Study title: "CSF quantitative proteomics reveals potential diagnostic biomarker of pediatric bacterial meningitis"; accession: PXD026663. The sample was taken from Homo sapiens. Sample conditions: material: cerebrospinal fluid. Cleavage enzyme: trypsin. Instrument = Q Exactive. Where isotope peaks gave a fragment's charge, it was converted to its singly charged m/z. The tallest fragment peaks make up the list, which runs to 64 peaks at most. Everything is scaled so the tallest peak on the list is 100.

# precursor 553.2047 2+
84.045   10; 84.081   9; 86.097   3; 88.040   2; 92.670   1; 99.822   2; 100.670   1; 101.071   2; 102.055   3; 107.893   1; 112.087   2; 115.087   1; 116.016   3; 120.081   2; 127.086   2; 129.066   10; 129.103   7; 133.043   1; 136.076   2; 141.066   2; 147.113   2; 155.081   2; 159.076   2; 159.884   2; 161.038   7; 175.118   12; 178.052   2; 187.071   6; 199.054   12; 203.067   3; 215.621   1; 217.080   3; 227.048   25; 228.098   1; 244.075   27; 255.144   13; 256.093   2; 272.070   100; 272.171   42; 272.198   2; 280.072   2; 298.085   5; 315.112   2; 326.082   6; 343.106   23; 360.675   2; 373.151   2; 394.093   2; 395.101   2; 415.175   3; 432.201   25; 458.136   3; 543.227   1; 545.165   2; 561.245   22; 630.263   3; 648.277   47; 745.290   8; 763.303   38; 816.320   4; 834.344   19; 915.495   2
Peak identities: 175.118 -> y(1), 272.171 -> y(2), 432.201 -> y(3), 561.245 -> y(4), 648.277 -> y(5), 763.303 -> y(6), 834.344 -> y(7), 272.070 -> b(2), 343.106 -> b(3), 458.136 -> b(4), 545.165 -> b(5), 255.144 -> y(2)-NH3, 415.175 -> y(3)-NH3, 630.263 -> y(5)-H2O, 745.290 -> y(6)-H2O, 373.151 -> y(6)-H2O²⁺, 326.082 -> b(3)-NH3, 133.043 -> a(1), 244.075 -> a(2), 315.112 -> a(3), 159.076 -> internal AD-CO, 187.071 -> internal AD, 203.067 -> internal DS, 217.080 -> internal SE, 84.045 -> Imm-E-H2O, 88.040 -> Imm-D, 102.055 -> Imm-E, 112.087 -> Imm-R-NH3
Sequences that fit:
* C(cam)Q(-nh3)ADSEC(cam)PR (confidence 0.90)
PTMs: carbamidomethylation on C1, ammonia loss on Q2 and carbamidomethylation on C7 | Formula: C41H64N14O18S2 | Monoisotopic mass: 1104.3964 Da | Mass error: -1.4 ppm | Bond coverage: 7 of 8 | Taxon: Homo sapiens